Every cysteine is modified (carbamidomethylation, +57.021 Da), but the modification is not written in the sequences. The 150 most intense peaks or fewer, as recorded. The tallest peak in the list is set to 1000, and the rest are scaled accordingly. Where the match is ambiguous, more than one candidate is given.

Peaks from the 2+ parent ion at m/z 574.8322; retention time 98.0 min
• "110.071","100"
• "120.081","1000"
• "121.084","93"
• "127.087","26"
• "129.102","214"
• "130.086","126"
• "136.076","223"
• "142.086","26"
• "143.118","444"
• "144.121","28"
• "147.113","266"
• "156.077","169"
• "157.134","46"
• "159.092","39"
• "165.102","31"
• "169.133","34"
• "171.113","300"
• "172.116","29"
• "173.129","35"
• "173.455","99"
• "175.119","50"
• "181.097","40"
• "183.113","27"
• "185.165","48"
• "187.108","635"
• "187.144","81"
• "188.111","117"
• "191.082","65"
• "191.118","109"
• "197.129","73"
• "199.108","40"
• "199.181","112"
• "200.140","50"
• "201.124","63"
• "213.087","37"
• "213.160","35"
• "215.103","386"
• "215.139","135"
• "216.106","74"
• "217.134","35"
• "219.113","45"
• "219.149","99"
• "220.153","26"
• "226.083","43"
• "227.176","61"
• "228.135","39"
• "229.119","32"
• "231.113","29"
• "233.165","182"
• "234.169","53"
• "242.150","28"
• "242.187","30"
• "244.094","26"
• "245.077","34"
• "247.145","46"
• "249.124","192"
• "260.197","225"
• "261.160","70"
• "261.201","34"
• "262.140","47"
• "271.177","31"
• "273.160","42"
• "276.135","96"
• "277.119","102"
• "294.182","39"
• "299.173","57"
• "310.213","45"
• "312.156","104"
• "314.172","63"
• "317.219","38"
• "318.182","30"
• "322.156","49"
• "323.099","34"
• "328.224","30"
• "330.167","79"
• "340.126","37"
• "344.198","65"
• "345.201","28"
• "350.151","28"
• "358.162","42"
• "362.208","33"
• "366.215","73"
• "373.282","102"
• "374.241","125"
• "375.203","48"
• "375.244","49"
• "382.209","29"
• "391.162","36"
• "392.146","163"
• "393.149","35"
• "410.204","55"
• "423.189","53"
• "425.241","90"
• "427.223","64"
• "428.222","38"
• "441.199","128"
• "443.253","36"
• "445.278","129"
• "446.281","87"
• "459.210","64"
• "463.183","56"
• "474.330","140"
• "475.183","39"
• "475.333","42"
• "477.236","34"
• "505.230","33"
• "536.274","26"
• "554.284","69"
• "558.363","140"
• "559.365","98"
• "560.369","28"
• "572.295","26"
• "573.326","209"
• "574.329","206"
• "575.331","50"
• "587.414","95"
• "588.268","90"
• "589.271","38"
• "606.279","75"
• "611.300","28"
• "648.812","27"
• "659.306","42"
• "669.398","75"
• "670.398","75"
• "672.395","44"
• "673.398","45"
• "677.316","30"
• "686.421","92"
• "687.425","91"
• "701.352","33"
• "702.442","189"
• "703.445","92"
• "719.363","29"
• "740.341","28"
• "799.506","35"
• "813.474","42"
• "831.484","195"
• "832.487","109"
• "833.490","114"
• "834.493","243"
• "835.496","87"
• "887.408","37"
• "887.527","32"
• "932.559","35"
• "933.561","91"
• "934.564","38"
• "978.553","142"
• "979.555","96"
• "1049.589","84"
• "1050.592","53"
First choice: VAFEDITILK
Match probability: 99%
Runners-up: none in contention
Modifications: none
Molecular formula: C54H89N11O16
Calculated mass: 1147.6489 Da
Mass error: +0.8 ppm
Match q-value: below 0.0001
Source protein: site-specific DNA-methyltransferase (adenine-specific) (HMPREF0397_1331, D5RDP6)
Protein's organism: Fusobacterium nucleatum
Residues whose order the peaks leave open: none
Peak assignments: 120.081 (imm. F), 121.084 (imm. F M+1), 129.102 (y1-H2O), 130.086 (y1-NH3), 143.118 (a2), 144.121 (a2 M+1), 147.113 (y1), 171.113 (b2), 172.116 (b2 M+1), 242.187 (y2-H2O), 260.197 (y2), 261.201 (y2 M+1), 310.213 (int ITI-H2O), 312.156 (int DIT-H2O), 318.182 (b3), 328.224 (int ITI), 330.167 (int DIT), 358.162 (int EDI), 373.282 (y3), 392.146 (int FED), 393.149 (int FED M+1), 443.253 (int DITI), 459.210 (int EDIT), 463.183 (int AFED), 474.330 (y4), 475.333 (y4 M+1), 505.230 (int FEDI), 587.414 (y5), 702.442 (y6), 703.445 (y6 M+1), 813.474 (y7-H2O), 831.484 (y7), 832.487 (y7 M+1), 978.553 (y8), 979.555 (y8 M+1), 1049.589 (y9), 1050.592 (y9 M+1)
Likely interfering peptide: DVVFQLAGGIK/2 at m/z 573.83, with 215.103 (b2), 314.172 (b3), 317.219 (y3), 374.241 (y4), 445.278 (y5), 558.363 (y6), 686.421 (y7), 833.490 (y8), 932.559 (y9)

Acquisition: The specimen is from Fusobacterium nucleatum subsp. nucleatum ATCC 23726. Recorded for this sample: strain: ATCC 23726; material: cells; genome: NZ_CP028109.1. Proteins were cut into peptides with trypsin. Mass spectrometer: Orbitrap Fusion. Fragmentation method: HCD.